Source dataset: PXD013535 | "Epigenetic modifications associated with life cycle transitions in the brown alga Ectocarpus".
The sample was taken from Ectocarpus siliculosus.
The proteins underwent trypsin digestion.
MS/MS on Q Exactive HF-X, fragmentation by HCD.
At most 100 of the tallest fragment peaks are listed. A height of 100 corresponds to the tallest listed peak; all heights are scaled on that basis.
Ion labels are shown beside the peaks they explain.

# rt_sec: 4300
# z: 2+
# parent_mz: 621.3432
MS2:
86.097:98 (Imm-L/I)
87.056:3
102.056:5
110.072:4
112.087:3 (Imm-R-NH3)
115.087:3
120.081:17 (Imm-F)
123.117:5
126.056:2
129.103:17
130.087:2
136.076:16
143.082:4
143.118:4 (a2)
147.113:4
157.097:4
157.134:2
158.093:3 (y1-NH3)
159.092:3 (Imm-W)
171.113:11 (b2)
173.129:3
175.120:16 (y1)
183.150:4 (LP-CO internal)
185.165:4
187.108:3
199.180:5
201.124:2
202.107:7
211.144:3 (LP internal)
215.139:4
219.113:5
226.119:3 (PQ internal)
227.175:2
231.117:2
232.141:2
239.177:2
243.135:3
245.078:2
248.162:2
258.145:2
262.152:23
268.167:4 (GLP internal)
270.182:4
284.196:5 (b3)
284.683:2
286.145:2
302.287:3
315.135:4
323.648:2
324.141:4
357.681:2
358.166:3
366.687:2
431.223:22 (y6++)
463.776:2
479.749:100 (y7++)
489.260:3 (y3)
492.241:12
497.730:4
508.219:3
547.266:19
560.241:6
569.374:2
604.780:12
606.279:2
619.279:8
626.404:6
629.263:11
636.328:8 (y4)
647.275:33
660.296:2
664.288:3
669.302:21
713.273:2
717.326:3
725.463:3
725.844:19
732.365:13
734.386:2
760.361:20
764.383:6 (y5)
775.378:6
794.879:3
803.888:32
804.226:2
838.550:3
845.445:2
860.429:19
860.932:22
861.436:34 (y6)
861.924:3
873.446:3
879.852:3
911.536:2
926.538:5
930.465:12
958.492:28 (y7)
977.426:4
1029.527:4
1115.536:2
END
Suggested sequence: LGLPPQFWQR (0.99)
Mods: none
Molecular formula: C60H88N16O13
Theoretical neutral mass: 1240.6717 Da
Precursor error: +0.1 ppm
Backbone bonds with an ion: 7 of 9
Protein match: Thylakoid lumen 15.0 kDa protein (oec?, D8LD75)
Precursor neutral mass: 1240.672 Da
Order not shown by the fragments: L1-G2, W8-Q9